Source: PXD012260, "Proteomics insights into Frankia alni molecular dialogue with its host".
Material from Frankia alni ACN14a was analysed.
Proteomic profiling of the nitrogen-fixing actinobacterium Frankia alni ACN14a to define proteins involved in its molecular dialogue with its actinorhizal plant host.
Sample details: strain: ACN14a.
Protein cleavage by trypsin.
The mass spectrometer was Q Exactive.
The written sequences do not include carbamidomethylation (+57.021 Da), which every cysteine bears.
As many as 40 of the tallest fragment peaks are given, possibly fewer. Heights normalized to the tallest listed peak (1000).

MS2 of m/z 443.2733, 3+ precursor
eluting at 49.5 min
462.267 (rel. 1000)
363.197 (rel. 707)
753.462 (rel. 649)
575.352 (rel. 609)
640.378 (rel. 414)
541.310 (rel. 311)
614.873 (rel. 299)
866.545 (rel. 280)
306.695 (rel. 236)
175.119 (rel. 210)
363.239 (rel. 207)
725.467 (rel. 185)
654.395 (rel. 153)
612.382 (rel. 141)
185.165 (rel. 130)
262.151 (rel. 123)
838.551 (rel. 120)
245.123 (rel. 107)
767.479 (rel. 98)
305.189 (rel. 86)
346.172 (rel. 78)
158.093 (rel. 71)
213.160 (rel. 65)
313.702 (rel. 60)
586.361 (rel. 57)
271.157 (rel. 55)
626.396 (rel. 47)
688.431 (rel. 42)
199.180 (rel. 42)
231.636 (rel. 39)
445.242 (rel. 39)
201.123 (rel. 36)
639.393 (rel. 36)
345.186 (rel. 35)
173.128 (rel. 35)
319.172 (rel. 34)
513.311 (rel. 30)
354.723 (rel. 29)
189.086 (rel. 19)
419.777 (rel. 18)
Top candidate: VGLRDVLLVTSR (firm, 99%)
Mass error: -0.2 ppm
Intensity explained: 85%
Backbone bonds with an ion: 9 of 11
Taxon: Frankia alni
Order not shown by the fragments: L3-D5
Assigned peaks: 462.267 is y(4) | 363.197 is y(3) | 753.462 is b(7) | 575.352 is y(5) | 640.378 is b(6) | 541.310 is b(5) | 614.873 is y(11)++ | 866.545 is b(8) | 175.119 is y(1) | 725.467 is a(7) | 612.382 is a(6) | 185.165 is int VL-CO | 262.151 is y(2) | 838.551 is a(8) | 245.123 is y(2)-NH3 | 346.172 is y(3)-NH3 | 158.093 is y(1)-NH3 | 213.160 is int VL | 586.361 is y(10)++ | 271.157 is b(5)++ | 688.431 is y(6) | 231.636 is y(4)++ | 445.242 is y(4)-NH3 | 201.123 is int VT | 345.186 is y(3)-H2O | 173.128 is int VT-CO | 513.311 is a(5) | 189.086 is int TS